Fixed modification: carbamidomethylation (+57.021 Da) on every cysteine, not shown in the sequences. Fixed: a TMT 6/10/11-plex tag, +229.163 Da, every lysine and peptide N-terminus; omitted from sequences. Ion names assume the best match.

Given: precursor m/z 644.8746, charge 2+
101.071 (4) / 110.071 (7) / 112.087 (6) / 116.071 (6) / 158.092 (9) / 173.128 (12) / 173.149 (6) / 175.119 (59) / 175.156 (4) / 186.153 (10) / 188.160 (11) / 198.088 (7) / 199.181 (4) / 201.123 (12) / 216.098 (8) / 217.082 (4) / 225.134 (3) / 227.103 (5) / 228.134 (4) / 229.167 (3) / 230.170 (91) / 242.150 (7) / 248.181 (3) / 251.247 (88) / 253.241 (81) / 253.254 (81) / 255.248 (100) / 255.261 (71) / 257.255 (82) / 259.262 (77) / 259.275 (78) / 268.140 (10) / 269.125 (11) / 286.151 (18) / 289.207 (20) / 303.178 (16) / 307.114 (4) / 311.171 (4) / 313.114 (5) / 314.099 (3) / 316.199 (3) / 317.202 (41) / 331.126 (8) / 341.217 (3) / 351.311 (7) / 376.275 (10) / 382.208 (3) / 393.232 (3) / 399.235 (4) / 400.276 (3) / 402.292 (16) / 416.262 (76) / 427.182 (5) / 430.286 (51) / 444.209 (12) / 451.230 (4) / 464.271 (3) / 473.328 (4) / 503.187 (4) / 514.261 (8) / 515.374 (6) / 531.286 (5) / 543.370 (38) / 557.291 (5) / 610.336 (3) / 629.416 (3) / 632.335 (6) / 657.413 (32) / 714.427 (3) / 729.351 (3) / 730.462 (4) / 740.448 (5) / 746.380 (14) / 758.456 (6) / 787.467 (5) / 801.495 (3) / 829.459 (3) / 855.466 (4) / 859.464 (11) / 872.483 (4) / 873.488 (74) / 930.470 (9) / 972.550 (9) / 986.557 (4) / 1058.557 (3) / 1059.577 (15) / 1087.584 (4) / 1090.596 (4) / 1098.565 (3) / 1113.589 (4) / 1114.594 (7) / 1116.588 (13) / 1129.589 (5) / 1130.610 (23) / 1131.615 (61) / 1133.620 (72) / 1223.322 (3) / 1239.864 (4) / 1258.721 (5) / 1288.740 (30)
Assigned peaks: 175.12 = y1, 303.18 = y2, 416.26 = y3, 531.29 = y4, 632.34 = y5, 746.38 = y6, 859.46 = y7, 972.55 = y8, 317.20 = b1, 430.29 = b2, 543.37 = b3, 657.41 = b4, 758.46 = b5, 873.49 = b6, 158.09 = y1-NH3, 286.15 = y2-NH3, 399.24 = y3-NH3, 514.26 = y4-NH3, 729.35 = y6-NH3, 740.45 = b5-H2O, 289.21 = a1, 402.29 = a2, 515.37 = a3, 629.42 = a4, 730.46 = a5, 1288.74 = parent, 313.11 = int NTD-H2O, 331.13 = int NTD, 341.22 = int LLN, 444.21 = int LNTD, 101.07 = immonium Q, 112.09 = immonium R-NH3, 230.17 = tag ion
Proposed peptide: SLLNTDIQR, very strong, 99%
PTMs: only the fixed ones | Elemental formula: C52[13C]4H98N15[15N]O18 | Error: -0.2 ppm | Bond coverage: 8 of 8 | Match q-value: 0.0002 | Residues the ladder does not order: none

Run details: Origin (species): Mytilus galloprovincialis. The sample: material: oocytes; multiplexed conditions: seawater control, DMSO 1.5 M, ethylene glycol 1.5 M, each cryoprotectant with flash freezing or monitored slow freezing; fraction: 5. Protease for the digest: trypsin. Analysis was carried out on LTQ Orbitrap Elite.